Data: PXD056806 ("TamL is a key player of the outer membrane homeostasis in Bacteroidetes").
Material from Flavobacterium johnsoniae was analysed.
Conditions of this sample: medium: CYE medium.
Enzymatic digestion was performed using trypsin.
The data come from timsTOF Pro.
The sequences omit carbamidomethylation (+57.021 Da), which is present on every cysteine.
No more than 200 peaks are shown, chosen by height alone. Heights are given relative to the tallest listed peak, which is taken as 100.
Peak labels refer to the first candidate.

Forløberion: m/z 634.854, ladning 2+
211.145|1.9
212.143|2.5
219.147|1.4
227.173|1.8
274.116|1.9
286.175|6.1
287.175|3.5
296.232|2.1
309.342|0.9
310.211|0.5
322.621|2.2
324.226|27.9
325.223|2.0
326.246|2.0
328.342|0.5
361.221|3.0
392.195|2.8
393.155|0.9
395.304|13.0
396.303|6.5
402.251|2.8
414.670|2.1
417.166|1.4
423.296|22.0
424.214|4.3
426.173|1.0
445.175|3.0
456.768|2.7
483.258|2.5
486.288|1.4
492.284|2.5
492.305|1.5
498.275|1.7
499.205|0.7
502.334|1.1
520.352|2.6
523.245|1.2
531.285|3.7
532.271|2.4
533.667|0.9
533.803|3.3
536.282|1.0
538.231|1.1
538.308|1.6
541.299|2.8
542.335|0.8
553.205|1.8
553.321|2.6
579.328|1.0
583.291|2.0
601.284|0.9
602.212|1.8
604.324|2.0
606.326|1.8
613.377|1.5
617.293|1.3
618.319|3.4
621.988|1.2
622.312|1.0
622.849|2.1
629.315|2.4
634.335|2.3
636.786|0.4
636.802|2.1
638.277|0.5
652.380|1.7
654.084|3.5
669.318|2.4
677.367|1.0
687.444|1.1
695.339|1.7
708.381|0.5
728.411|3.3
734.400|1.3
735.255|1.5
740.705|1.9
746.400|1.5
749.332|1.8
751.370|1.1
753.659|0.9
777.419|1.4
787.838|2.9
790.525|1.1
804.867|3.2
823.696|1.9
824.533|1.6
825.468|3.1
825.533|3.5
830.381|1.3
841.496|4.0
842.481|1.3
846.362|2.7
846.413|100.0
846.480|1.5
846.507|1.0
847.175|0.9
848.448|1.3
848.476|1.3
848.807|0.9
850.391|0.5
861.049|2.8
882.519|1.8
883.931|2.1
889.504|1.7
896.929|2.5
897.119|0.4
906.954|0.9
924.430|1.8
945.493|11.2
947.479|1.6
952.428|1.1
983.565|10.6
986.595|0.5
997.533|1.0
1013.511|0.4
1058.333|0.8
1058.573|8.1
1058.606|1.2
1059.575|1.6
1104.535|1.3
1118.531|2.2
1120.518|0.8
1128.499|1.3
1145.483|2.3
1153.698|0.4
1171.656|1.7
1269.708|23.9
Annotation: y4 402.251, y5 +E 531.285, y6 +S 618.319, y8 +PM 846.413, y9 +V 945.493, y10 +L 1058.573, y11 +L 1171.656, b2 +PL 211.145, b3 +L 324.226, b4 +V 423.296, b5 +P 520.352, b5-H2O 502.334, a3 296.232, a4 395.304, internal LVP 310.211, internal LLV 326.246, internal PMSE 445.175, y10 13C 1059.575
Top hit: PLLVPMSEVAGR
Probability correct: 99%
Could also be: none close
Modified residues: none | Calculated mass: 1267.6958 Da | Explained intensity: 48% | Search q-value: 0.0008 | Order not shown by the fragments: V9-R12